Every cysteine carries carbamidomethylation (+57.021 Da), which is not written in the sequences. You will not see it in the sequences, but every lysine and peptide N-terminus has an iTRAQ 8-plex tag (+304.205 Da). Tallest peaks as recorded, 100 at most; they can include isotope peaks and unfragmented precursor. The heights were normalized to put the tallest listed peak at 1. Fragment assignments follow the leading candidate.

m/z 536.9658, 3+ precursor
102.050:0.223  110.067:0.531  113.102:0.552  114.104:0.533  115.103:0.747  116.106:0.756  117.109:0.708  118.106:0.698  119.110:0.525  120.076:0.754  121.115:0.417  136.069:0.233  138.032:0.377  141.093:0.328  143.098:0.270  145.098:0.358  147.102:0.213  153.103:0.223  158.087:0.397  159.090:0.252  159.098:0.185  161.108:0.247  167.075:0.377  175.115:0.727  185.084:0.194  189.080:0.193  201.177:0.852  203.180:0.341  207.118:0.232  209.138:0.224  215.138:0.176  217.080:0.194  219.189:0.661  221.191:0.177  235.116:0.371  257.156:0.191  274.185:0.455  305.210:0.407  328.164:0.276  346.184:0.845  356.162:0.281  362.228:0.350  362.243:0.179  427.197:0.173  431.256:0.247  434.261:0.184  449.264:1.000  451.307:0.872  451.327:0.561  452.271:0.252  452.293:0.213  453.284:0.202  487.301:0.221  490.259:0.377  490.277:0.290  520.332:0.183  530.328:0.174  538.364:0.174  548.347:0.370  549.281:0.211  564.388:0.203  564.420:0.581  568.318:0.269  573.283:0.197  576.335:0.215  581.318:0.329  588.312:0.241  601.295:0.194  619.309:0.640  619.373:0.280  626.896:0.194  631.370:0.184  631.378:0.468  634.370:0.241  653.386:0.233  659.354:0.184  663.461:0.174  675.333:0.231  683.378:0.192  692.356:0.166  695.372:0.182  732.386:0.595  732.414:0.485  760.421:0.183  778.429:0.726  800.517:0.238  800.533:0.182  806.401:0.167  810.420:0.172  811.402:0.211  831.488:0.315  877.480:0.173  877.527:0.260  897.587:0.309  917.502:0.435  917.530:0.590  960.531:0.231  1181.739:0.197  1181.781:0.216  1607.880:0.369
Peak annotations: [(175.115, "y1"), (274.185, "y2"), (490.259, "y4"), (619.309, "y5"), (732.386, "y6"), (362.228, "b1"), (449.264, "b2"), (778.429, "b5"), (877.480, "b6"), (257.156, "y2-NH3"), (601.295, "y5-H2O"), (431.256, "b2-H2O"), (530.328, "b3-H2O"), (631.370, "b4-H2O"), (760.421, "b5-H2O"), (520.332, "a3"), (305.210, "tag ion"), (113.102, "tag reporter"), (114.104, "tag reporter"), (115.103, "tag reporter"), (116.106, "tag reporter"), (117.109, "tag reporter"), (118.106, "tag reporter"), (119.110, "tag reporter"), (121.115, "tag reporter")]
Shortlist:
#1 GSVTEVLESEVR [confident]
Mods: only the fixed ones | Cleavages seen: 8 of 11 | Observed mass: 1607.876 Da

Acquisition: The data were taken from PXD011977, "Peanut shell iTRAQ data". This one is from Arachis hypogaea. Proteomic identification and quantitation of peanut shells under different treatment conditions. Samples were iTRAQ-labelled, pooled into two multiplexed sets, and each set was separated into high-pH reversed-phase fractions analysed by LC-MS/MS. Experimental condition: run type: fraction series; material: shell; extract: high-pH reversed-phase peptide fraction; itraq channels: mixed treatment conditions. Proteins were proteolysed with trypsin. Instrument used: TripleTOF 5600.